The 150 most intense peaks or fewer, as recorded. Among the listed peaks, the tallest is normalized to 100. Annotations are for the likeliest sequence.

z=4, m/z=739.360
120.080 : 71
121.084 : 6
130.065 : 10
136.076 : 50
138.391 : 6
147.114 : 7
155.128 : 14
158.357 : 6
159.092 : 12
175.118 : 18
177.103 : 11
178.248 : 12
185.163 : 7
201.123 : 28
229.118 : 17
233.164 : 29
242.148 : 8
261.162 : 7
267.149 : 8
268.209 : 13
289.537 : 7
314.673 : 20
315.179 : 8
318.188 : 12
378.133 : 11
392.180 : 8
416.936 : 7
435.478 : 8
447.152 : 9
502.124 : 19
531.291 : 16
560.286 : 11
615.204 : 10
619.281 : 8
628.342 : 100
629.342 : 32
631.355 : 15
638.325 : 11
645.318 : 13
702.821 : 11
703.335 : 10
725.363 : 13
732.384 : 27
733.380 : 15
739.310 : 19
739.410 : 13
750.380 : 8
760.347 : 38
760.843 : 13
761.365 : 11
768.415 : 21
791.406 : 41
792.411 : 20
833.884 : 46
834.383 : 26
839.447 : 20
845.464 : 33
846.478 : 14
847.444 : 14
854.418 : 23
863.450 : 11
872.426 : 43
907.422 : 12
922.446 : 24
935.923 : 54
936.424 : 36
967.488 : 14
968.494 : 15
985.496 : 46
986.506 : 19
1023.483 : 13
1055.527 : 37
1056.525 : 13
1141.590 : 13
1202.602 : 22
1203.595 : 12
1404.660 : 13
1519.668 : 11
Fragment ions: 120.08 (immonium F), 121.08 (immonium F isotope), 155.13 (y1), 201.12 (internal IS), 233.16 (a2), 261.16 (b2), 268.21 (y2), 378.13 (internal FDD), 631.36 (y5), 645.32 (y11 2+), 702.82 (y12 2+), 760.35 (y13 2+), 760.84 (y13 2+ isotope), 768.42 (y6), 833.88 (y14 2+), 834.38 (y14 2+ isotope), 839.45 (y7), 854.42 (b8-H2O), 872.43 (b8), 907.42 (y15 2+), 935.92 (y16 2+), 936.42 (y16 2+ isotope), 967.49 (b9-H2O), 968.49 (y8), 985.50 (b9), 986.51 (b9 isotope), 1055.53 (y9), 1056.53 (y9 isotope), 1141.59 (b11), 1202.60 (y10), 1203.60 (y10 isotope), 1404.66 (y12), 1519.67 (y13)
ID: FISDK[Label:13C(6)15N(2)]DASIVGFFDDSFSEAHSEFLK[Label:13C(6)15N(2)], 99%
PTMs: a heavy SILAC label on K5 and a heavy SILAC label on K26
Formula: C123[13C]12H192N26[15N]4O44
Monoisotopic mass: 2953.3993 Da
Explained intensity: 51%
Source protein: Protein disulfide-isomerase A3 (PDIA3, P30101)
Position in protein: 148-173
Protein's organism: Homo sapiens
Measured neutral mass: 2953.411 Da
Order taken from the database: F1-I2, S3-S8, S22-F24

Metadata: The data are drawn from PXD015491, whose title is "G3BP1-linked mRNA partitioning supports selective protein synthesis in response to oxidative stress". The sample under study is from Homo sapiens. The sample: strain: PC-3; material: cells; extract: streptavidin pull-down of APEX-biotinylated proteins; silac mix: light empty-vector APEX control and heavy APEX-G3BP1. Digest: trypsin. How were the spectra acquired? On Orbitrap Fusion Lumos, using HCD.